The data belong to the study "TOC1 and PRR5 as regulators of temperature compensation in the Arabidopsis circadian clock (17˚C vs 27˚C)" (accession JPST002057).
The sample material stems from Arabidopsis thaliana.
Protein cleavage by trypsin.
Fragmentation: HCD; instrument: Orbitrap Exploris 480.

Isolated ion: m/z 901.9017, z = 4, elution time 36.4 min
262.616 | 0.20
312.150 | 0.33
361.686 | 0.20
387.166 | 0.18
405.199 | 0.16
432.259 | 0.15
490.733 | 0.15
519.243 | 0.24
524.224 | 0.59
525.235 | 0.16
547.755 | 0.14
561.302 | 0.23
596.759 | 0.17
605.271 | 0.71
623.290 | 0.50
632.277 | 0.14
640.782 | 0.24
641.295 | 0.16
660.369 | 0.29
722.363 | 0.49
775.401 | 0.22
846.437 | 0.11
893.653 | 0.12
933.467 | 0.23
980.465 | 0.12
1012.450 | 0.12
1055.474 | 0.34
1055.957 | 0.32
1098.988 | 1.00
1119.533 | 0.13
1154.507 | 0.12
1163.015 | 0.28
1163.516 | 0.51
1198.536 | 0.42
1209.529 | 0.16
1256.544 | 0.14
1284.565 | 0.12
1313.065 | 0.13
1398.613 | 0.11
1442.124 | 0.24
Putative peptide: RDDHVVSGNGGDAQSSC(cam)TRPEMEGESADVEVSAR - 90%
PTMs: carbamidomethylation on C17 | Molecular formula: C140H226N48O60S2 | Mass error: +6.3 ppm | Matched intensity: 90% | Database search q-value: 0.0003 | Protein match: Two-component response regulator-like APRR5 (APRR5, Q6LA42) | Order not shown by the fragments: R1-D3, G8-N9, S16-E23, G24-E25, V31-R34
Peaks accounted for: y20^2 (1098.988) | b12^2 (605.271) | b4 (524.224) | y21^2 M+1 (1163.516) | b5 (623.290) | b6 (722.363) | y22^2 (1198.536) | y19^2 (1055.474) | b5^2 (312.150) | y6 (660.369) | y21^2 (1163.015) | b10^2 (519.243) | b13^2 (640.782) | y28^2 (1442.124) | y5 (561.302) | y9 (933.467) | y7 (775.401) | b6^2 (361.686) | b4^2 (262.616) | b3 (387.166) | b12-17^2 (596.759) | b12 (1209.529) | b7^2 (405.199) | y4 (432.259) | b9^2 (490.733) | b13-17^2 (632.277) | b11^2 (547.755) | y25^2 (1313.065) | y11 (1119.533) | y21-17^2 (1154.507) | y24^2 (1284.565) | b9 (980.465) | y8 (846.437) | y27^2 (1398.613)